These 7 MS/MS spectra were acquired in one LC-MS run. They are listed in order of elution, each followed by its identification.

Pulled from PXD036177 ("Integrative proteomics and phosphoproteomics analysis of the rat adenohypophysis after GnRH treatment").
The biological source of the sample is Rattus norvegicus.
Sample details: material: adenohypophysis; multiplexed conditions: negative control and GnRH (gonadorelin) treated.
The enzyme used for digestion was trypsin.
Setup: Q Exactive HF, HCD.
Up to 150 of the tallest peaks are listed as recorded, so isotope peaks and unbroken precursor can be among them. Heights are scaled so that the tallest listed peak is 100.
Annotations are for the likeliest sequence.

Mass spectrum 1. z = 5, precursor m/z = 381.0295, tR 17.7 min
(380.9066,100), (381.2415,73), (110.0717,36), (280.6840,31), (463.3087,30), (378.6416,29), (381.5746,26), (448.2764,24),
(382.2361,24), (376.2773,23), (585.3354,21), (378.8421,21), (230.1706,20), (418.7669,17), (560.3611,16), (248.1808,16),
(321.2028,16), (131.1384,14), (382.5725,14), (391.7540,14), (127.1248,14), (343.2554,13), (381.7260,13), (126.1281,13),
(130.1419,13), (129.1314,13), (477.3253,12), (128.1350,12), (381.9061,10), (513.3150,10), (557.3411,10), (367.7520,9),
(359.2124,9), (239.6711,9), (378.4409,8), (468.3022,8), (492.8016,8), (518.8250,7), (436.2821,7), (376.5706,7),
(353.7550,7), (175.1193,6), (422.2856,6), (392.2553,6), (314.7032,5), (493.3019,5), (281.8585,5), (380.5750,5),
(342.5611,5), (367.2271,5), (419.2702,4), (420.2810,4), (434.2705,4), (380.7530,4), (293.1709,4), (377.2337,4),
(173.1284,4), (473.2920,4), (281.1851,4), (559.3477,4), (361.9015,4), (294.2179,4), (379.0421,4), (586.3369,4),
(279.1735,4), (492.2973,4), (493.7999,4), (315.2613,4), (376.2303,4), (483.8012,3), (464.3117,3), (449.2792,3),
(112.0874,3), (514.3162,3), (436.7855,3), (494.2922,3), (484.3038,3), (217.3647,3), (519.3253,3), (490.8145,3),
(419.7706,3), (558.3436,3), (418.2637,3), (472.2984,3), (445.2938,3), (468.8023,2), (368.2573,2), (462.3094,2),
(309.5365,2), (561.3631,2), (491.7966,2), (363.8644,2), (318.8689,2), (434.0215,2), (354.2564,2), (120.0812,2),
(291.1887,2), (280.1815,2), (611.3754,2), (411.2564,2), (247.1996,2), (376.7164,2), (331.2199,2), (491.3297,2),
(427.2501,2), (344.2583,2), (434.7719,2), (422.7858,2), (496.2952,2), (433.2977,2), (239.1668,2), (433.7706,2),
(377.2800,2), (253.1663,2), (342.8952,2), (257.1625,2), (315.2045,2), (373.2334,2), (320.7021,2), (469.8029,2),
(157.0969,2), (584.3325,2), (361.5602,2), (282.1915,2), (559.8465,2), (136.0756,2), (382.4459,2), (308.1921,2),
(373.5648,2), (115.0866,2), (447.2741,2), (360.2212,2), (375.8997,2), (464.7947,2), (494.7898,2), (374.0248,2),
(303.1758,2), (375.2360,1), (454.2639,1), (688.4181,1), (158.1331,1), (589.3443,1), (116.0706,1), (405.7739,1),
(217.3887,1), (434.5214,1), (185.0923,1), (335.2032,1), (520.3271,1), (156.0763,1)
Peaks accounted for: 110.0717 is H immonium | 112.0874 is R-NH3 immonium | 126.1281 is tag reporter | 127.1248 is tag reporter | 128.1350 is tag reporter | 129.1314 is tag reporter | 130.1419 is tag reporter | 131.1384 is tag reporter | 230.1706 is cleaved tag | 239.1668 is y2^2+ | 293.1709 is y10^5+ | 315.2613 is a1 | 343.2554 is b1 | 344.2583 is b1 M+1 | 373.2334 is y7^3+ | 373.5648 is y7^3+ M+1 | 376.2773 is y1 | 434.2705 is y5^2+ | 434.7719 is y5^2+ M+1 | 454.2639 is y9^3+ | 477.3253 is y2 | 490.8145 is y6^2+ | 559.3477 is y7^2+ | 559.8465 is y7^2+ M+1
Likeliest peptide: [TMT6plex]-IPTNEHLRPHTK[TMT6plex]
Assignment confidence: high, 98%

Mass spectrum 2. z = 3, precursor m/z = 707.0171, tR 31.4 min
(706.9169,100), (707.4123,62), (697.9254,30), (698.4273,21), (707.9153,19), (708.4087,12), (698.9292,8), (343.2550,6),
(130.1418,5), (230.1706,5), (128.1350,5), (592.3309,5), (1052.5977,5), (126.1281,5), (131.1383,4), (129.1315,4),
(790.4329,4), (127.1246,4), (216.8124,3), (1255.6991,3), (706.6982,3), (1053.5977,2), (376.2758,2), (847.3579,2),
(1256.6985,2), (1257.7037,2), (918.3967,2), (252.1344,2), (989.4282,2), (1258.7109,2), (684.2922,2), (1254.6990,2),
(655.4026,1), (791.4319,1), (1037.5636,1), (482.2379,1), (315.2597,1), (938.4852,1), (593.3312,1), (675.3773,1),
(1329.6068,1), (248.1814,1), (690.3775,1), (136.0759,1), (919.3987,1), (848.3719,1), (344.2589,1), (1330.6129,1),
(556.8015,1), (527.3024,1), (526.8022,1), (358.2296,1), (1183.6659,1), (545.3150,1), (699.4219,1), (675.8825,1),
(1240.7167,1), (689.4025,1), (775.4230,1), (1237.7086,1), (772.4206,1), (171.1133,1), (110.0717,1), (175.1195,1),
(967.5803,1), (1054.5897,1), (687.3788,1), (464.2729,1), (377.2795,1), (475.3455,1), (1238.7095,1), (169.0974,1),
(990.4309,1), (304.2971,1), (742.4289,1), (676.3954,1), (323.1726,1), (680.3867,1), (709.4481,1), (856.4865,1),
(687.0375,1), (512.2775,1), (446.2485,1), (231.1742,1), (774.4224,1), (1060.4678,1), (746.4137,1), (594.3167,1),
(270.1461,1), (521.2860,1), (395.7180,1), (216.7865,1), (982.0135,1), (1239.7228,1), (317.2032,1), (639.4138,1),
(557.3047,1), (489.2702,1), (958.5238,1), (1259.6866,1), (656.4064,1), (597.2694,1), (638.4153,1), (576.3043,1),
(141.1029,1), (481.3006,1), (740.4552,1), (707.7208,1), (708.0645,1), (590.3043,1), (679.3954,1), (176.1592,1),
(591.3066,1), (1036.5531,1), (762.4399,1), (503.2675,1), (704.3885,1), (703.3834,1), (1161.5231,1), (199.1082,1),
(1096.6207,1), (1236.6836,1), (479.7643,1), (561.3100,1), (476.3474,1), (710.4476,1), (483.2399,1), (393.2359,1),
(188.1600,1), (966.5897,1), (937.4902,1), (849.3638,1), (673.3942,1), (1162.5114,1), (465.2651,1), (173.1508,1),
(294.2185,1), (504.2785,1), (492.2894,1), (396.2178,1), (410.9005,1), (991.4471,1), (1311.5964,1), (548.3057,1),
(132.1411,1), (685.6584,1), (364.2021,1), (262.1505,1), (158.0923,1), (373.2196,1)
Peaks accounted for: 126.1281 is tag reporter | 127.1246 is tag reporter | 128.1350 is tag reporter | 129.1315 is tag reporter | 130.1418 is tag reporter | 131.1383 is tag reporter | 132.1411 is tag reporter M+1 | 136.0759 is Y immonium | 158.0923 is y1-NH3 | 175.1195 is y1 | 230.1706 is cleaved tag | 231.1742 is cleaved tag M+1 | 393.2359 is b1 | 464.2729 is b2 | 482.2379 is y4 | 483.2399 is y4 M+1 | 592.3309 is b3 | 593.3312 is b3 M+1 | 597.2694 is y5 | 684.2922 is y6 | 762.4399 is a5 | 772.4206 is b5-H2O | 790.4329 is b5 | 791.4319 is b5 M+1 | 847.3579 is y7 | 918.3967 is y8 | 919.3987 is y8 M+1 | 958.5238 is b7 | 989.4282 is y9 | 990.4309 is y9 M+1 | 1060.4678 is y10 | 1161.5231 is y11 | 1311.5964 is y13-H2O | 1329.6068 is y13 | 1330.6129 is y13 M+1
Likeliest peptide: [TMT6plex]-YAQPTPATAAAYSDSYGR
Assignment confidence: high, 99%
Probably mixed in: [TMT6plex]-SEGSLAYVK[TMT6plex] (2+), giving 376.2758 is y1 | 446.2485 is b2 | 475.3455 is y2 | 503.2675 is b3 | 590.3043 is b4 | 703.3834 is b5 | 709.4481 is y4 | 774.4224 is b6 | 937.4902 is b7 | 966.5897 is y7 | 1036.5531 is b8

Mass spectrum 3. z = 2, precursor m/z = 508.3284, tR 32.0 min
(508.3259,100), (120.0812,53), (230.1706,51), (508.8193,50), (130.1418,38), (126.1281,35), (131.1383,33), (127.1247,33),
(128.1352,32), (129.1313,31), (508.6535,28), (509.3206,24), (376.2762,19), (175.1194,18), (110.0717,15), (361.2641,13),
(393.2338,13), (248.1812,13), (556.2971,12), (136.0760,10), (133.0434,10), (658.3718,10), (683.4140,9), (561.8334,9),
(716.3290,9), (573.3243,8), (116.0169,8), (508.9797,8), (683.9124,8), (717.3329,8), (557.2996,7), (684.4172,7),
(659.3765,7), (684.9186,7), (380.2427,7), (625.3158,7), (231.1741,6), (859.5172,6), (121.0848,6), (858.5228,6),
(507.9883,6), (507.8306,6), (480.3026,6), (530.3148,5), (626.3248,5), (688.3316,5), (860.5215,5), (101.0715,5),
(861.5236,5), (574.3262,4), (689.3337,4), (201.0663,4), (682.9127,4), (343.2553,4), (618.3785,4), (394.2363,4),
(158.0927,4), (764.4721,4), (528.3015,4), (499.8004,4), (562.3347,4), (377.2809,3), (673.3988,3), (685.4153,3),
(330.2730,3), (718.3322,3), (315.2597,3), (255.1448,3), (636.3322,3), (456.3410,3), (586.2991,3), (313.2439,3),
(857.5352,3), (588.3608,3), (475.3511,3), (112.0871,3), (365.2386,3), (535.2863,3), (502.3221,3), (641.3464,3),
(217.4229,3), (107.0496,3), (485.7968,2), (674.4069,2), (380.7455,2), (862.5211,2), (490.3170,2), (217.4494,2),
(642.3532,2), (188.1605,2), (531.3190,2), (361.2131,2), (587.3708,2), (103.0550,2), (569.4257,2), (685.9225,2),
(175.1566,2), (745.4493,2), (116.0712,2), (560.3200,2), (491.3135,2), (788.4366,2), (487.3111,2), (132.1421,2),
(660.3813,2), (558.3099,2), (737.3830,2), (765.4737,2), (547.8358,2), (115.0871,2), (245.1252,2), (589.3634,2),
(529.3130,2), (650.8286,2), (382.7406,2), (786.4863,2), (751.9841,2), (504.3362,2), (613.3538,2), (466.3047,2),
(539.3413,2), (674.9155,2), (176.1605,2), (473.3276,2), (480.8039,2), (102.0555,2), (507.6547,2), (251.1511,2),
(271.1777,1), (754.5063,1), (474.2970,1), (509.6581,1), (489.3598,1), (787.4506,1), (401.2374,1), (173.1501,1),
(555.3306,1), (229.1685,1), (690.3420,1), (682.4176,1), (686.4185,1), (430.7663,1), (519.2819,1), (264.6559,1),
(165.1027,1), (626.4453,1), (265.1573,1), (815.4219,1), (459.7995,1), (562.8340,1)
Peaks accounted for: 101.0715 is Q immonium | 112.0871 is R-NH3 immonium | 126.1281 is tag reporter | 127.1247 is tag reporter | 128.1352 is tag reporter | 129.1313 is tag reporter | 130.1418 is tag reporter | 131.1383 is tag reporter | 132.1421 is tag reporter M+1 | 158.0927 is y1-NH3 | 175.1194 is y1 | 230.1706 is cleaved tag | 231.1741 is cleaved tag M+1 | 245.1252 is y2-NH3 | 315.2597 is a1 | 343.2553 is b1 | 456.3410 is b2 | 508.3259 is precursor^2+ | 560.3200 is y5 | 569.4257 is b3 | 626.4453 is b4 | 673.3988 is y6 | 674.4069 is y6 M+1 | 754.5063 is b5
Likeliest peptide: [TMT6plex]-ILLGQSR
Assignment confidence: fairly high, 90%

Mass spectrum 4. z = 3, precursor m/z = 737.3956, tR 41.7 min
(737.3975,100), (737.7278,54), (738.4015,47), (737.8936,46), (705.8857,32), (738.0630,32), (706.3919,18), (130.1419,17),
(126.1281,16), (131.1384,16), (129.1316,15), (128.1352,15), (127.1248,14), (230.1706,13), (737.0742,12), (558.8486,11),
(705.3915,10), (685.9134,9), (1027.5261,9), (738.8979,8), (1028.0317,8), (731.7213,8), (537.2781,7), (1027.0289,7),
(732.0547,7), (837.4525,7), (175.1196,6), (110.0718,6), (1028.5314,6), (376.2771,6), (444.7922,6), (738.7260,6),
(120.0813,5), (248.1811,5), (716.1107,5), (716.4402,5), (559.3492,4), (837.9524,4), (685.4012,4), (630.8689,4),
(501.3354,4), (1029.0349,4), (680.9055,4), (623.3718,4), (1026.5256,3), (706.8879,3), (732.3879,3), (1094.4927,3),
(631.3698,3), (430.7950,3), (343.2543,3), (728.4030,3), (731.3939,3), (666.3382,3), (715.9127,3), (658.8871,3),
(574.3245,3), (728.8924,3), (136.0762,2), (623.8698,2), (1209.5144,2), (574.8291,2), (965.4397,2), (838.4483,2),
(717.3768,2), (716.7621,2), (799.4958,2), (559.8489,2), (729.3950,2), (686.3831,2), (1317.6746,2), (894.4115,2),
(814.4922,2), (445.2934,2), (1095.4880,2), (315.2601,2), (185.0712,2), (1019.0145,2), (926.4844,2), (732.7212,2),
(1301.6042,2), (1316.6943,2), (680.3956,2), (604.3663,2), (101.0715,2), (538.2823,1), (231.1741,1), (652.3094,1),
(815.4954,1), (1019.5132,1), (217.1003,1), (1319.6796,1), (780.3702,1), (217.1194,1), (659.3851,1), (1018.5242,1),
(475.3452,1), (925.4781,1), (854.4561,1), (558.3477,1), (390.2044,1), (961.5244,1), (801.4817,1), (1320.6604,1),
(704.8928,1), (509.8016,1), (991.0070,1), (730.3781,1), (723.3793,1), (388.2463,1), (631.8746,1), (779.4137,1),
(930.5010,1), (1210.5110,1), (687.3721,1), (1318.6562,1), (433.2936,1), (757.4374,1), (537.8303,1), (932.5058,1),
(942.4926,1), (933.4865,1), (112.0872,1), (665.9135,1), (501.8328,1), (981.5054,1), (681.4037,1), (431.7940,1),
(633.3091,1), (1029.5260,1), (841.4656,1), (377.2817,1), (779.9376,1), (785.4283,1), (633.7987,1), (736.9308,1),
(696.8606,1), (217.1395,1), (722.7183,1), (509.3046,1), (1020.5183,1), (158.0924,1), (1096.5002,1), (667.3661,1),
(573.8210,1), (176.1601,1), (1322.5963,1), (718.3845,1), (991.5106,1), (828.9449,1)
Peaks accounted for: 101.0715 is Q immonium | 112.0872 is R-NH3 immonium | 120.0813 is F immonium | 126.1281 is tag reporter | 127.1248 is tag reporter | 128.1352 is tag reporter | 129.1316 is tag reporter | 130.1419 is tag reporter | 131.1384 is tag reporter | 158.0924 is y1-NH3 | 175.1196 is y1 | 230.1706 is cleaved tag | 231.1741 is cleaved tag M+1 | 388.2463 is b3^2+ | 390.2044 is y3 | 444.7922 is b4^2+ | 445.2934 is b4^2+ M+1 | 501.3354 is b5^2+ | 501.8328 is b5^2+ M+1 | 537.2781 is y4 | 538.2823 is y4 M+1 | 558.8486 is b6^2+ | 559.3492 is b6^2+ M+1 | 559.8489 is b6^2+ M+2 | 623.3718 is b7^2+ | 623.8698 is b7^2+ M+1 | 652.3094 is y5 | 658.8871 is b8^2+ | 659.3851 is b8^2+ M+1 | 715.9127 is b9^2+ | 731.3939 is precursor-H2O^3+ | 731.7213 is precursor-NH3^3+ | 732.0547 is precursor-NH3^3+ M+1 | 732.3879 is precursor-NH3^3+ M+2 | 732.7212 is precursor-NH3^3+ M+3 | 737.3975 is precursor^3+ | 737.7278 is precursor^3+ M+1 | 738.0630 is precursor^3+ M+2 | 738.4015 is precursor^3+ M+3 | 779.9376 is b10^2+ | 780.3702 is y6 | 828.9449 is b11-NH3^2+ | 837.4525 is b11^2+ | 837.9524 is b11^2+ M+1 | 838.4483 is b11^2+ M+2 | 894.4115 is y7 | 925.4781 is y14^2+ | 961.5244 is b13^2+ | 965.4397 is y8 | 1018.5242 is b14^2+ | 1094.4927 is y9 | 1095.4880 is y9 M+1 | 1096.5002 is y9 M+2 | 1209.5144 is y10 | 1210.5110 is y10 M+1 | 1322.5963 is y11
Likeliest peptide: [TMT6plex]-MK[TMT6plex]GLIDEANQDFTNR
Assignment confidence: high, 99%

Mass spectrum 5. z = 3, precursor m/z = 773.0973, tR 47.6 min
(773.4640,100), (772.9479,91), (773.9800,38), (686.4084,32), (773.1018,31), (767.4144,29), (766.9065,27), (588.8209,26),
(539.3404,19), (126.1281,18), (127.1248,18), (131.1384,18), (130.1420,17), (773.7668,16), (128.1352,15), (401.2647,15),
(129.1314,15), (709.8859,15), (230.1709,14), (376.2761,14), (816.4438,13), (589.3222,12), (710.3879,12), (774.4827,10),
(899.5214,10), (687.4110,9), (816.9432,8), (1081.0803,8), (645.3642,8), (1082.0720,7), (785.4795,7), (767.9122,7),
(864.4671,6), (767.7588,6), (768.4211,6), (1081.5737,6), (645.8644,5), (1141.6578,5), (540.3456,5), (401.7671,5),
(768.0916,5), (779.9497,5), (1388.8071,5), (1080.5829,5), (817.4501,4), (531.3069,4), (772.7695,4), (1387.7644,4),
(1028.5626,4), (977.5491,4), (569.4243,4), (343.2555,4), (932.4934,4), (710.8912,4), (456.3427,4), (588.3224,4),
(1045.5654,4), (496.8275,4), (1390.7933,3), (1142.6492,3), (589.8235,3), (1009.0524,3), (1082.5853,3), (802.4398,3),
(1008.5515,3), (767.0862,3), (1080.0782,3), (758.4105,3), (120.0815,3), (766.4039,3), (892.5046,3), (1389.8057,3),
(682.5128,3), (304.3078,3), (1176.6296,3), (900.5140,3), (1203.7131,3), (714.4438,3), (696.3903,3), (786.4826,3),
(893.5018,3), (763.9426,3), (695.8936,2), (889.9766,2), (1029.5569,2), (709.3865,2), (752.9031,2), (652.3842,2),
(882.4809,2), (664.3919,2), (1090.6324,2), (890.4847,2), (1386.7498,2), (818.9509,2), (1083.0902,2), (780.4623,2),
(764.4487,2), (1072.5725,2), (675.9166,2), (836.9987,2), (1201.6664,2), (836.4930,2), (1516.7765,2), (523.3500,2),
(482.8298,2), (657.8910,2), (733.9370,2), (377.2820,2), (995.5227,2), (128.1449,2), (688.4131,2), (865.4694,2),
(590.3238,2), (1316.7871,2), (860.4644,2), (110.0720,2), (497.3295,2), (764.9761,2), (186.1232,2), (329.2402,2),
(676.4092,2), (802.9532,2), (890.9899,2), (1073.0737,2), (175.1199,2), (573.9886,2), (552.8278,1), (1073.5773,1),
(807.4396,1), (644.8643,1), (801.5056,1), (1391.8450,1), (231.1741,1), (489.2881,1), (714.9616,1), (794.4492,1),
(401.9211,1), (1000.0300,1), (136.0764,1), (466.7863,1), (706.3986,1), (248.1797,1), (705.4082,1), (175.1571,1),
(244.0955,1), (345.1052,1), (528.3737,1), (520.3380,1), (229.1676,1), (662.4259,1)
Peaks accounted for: 120.0815 is F immonium | 126.1281 is tag reporter | 127.1248 is tag reporter | 128.1352 is tag reporter | 129.1314 is tag reporter | 130.1420 is tag reporter | 131.1384 is tag reporter | 136.0764 is Y immonium | 230.1709 is cleaved tag | 231.1741 is cleaved tag M+1 | 244.0955 is internal EN | 329.2402 is b1 | 376.2761 is y1 | 377.2820 is y1 M+1 | 401.2647 is b3^2+ | 401.7671 is b3^2+ M+1 | 466.7863 is b4^2+ | 531.3069 is b5^2+ | 539.3404 is y2 | 540.3456 is y2 M+1 | 588.8209 is b6^2+ | 589.3222 is b6^2+ M+1 | 589.8235 is b6^2+ M+2 | 590.3238 is b6^2+ M+3 | 645.3642 is b7^2+ | 645.8644 is b7^2+ M+1 | 686.4084 is y3 | 687.4110 is y3 M+1 | 688.4131 is y3 M+2 | 709.8859 is b8^2+ | 710.3879 is b8^2+ M+1 | 710.8912 is b8^2+ M+2 | 766.9065 is b9^2+ | 767.0862 is precursor-H2O^3+ | 767.4144 is precursor-NH3^3+ | 773.1018 is precursor^3+ | 785.4795 is y4 | 786.4826 is y4 M+1 | 807.4396 is b10-H2O^2+ | 816.4438 is b10^2+ | 816.9432 is b10^2+ M+1 | 817.4501 is b10^2+ M+2 | 889.9766 is b11^2+ | 890.4847 is b11^2+ M+1 | 890.9899 is b11^2+ M+2 | 899.5214 is y5 | 1028.5626 is y6 | 1029.5569 is y6 M+1 | 1141.6578 is y7 | 1176.6296 is b6
Likeliest peptide: [TMT6plex]-VK[TMT6plex]DMEDLENVFYK[TMT6plex]
Assignment confidence: high, 99%

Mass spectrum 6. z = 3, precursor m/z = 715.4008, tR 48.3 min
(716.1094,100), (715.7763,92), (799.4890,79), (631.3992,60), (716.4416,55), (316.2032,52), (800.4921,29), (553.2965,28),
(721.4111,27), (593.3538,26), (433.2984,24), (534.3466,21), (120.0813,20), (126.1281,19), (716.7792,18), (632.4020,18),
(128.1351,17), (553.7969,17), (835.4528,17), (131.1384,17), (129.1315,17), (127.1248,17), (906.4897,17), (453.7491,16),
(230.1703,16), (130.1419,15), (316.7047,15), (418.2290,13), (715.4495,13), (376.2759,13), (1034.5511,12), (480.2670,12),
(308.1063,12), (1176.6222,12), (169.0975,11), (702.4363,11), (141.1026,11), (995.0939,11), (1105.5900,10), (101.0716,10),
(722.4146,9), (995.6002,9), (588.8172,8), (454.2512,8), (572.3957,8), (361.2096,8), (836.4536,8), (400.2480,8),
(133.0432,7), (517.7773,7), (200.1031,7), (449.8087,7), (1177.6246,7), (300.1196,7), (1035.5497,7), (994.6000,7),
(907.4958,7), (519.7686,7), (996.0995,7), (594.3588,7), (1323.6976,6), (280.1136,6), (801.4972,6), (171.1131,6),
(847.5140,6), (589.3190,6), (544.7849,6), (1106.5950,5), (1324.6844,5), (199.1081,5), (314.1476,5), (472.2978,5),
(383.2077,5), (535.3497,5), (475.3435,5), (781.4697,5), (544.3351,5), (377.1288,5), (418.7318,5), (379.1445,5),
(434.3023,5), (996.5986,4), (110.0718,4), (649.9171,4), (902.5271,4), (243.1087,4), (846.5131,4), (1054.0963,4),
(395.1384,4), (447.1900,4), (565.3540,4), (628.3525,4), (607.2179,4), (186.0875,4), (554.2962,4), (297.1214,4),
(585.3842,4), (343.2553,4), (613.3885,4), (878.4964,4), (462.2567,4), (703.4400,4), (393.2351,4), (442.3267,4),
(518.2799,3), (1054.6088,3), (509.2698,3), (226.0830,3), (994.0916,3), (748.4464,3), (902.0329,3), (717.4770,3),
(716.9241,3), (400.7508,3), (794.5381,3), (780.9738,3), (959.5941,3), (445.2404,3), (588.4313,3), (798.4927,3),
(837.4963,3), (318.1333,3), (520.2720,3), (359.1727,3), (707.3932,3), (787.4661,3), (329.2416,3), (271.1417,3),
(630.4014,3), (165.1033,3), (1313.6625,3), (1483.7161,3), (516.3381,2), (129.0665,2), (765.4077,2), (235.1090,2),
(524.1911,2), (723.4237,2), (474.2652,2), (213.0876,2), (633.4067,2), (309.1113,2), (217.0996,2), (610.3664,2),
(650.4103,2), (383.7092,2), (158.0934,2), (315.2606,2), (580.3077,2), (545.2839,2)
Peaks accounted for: 110.0718 is H immonium | 120.0813 is F immonium | 126.1281 is tag reporter | 127.1248 is tag reporter | 128.1351 is tag reporter | 129.1315 is tag reporter | 130.1419 is tag reporter | 131.1384 is tag reporter | 133.0432 is C(cam) immonium | 230.1703 is cleaved tag | 376.2759 is y1 | 383.2077 is b5^2+ | 383.7092 is b5^2+ M+1 | 475.3435 is y2 | 519.7686 is b7^2+ | 520.2720 is b7^2+ M+1 | 588.4313 is y3 | 628.3525 is b4 | 717.4770 is y4 | 765.4077 is b5 | 846.5131 is y5 | 878.4964 is b6 | 959.5941 is y6
Likeliest peptide: [TMT6plex]-DPVSHIC[Carbamidomethyl]FIEEIVK[TMT6plex]
Assignment confidence: fairly high, 90%
Probably mixed in: [TMT6plex]-YSIQNAQAAFC[Carbamidomethyl]FSETIPAPTGK[TMT6plex] (4+), giving 433.2984 is y2 | 480.2670 is b2 | 534.3466 is y3 | 593.3538 is b3 | 631.3992 is y4 | 702.4363 is y5 | 721.4111 is b4 | 799.4890 is y6 | 835.4528 is b5 | 906.4897 is b6 | 1034.5511 is b7 | 1105.5900 is b8 | 1176.6222 is b9 | 1323.6976 is b10 | 1483.7161 is b11

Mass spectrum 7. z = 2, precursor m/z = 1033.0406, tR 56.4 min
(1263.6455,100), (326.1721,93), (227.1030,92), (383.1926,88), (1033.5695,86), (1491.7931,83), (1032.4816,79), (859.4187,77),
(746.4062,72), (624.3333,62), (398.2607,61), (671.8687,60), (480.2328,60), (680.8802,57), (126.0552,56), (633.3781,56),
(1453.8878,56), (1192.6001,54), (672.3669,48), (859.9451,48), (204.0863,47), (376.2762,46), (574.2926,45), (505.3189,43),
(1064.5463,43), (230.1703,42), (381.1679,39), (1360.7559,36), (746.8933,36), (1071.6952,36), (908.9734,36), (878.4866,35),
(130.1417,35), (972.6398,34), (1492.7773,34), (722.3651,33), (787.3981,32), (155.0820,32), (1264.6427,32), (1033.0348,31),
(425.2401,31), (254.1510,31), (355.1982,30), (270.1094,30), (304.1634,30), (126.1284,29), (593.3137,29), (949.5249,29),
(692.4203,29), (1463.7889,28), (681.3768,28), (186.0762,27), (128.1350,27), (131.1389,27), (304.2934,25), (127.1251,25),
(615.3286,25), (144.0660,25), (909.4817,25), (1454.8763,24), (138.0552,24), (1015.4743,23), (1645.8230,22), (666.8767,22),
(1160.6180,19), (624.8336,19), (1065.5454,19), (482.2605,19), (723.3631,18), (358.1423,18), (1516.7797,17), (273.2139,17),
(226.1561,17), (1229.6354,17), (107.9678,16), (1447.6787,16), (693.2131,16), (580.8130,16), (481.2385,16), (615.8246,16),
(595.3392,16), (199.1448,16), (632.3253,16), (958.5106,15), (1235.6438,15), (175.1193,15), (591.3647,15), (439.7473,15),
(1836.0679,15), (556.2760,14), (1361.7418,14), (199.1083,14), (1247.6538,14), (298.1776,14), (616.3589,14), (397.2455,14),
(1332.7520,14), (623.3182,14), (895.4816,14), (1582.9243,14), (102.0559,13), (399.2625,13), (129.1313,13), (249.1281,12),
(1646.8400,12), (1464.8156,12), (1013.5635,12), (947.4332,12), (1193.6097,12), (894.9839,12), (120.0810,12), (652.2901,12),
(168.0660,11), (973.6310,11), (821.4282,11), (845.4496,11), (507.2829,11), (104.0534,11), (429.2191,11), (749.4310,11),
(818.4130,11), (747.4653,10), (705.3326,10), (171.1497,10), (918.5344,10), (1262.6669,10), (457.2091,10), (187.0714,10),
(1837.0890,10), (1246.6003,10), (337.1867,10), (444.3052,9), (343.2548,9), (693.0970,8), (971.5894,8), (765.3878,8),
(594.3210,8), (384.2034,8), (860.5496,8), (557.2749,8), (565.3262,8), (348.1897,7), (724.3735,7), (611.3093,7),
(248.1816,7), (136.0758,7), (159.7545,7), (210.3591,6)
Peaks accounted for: 102.0559 is E immonium | 104.0534 is M immonium | 120.0810 is F immonium | 126.1284 is tag reporter | 127.1251 is tag reporter | 128.1350 is tag reporter | 129.1313 is tag reporter | 130.1417 is tag reporter | 131.1389 is tag reporter | 230.1703 is cleaved tag | 249.1281 is y2 | 326.1721 is internal PEV | 348.1897 is y3 | 358.1423 is internal MPE | 425.2401 is internal PEVV | 429.2191 is internal SIMP | 457.2091 is internal MPEV | 556.2760 is y5-H2O | 557.2749 is y5-H2O M+1 | 574.2926 is y5 | 580.8130 is b8^2+ | 615.3286 is b9-H2O^2+ | 615.8246 is b9-H2O^2+ M+1 | 624.3333 is b9^2+ | 624.8336 is b9^2+ M+1 | 671.8687 is b10-H2O^2+ | 672.3669 is b10-H2O^2+ M+1 | 680.8802 is b10^2+ | 681.3768 is b10^2+ M+1 | 705.3326 is y6 | 746.4062 is b11^2+ | 787.3981 is b5 | 818.4130 is y7 | 908.9734 is b14^2+ | 909.4817 is b14^2+ M+1 | 949.5249 is b15-H2O^2+ | 958.5106 is b15^2+ | 1013.5635 is b7 | 1033.0348 is precursor^2+ | 1160.6180 is b8 | 1229.6354 is b9-H2O | 1247.6538 is b9 | 1332.7520 is a10 | 1360.7559 is b10 | 1463.7889 is a11 | 1491.7931 is b11
Likeliest peptide: [TMT6plex]-RGNDDLLFSIMPEVVM
Assignment confidence: high, 99%
Probably mixed in: [TMT6plex]-ITFTGEADQAPGVEPGDIVLLLQEK[TMT6plex] (3+), giving 376.2762 is y1 | 444.3052 is b2 | 505.3189 is y2 | 633.3781 is y3 | 692.4203 is b4 | 878.4866 is b6 | 1064.5463 is b8 | 1071.6952 is y7 | 1192.6001 is b9 | 1263.6455 is b10 | 1453.8878 is y11 | 1516.7797 is b13 | 1582.9243 is y12 | 1645.8230 is b14 | 1836.0679 is y15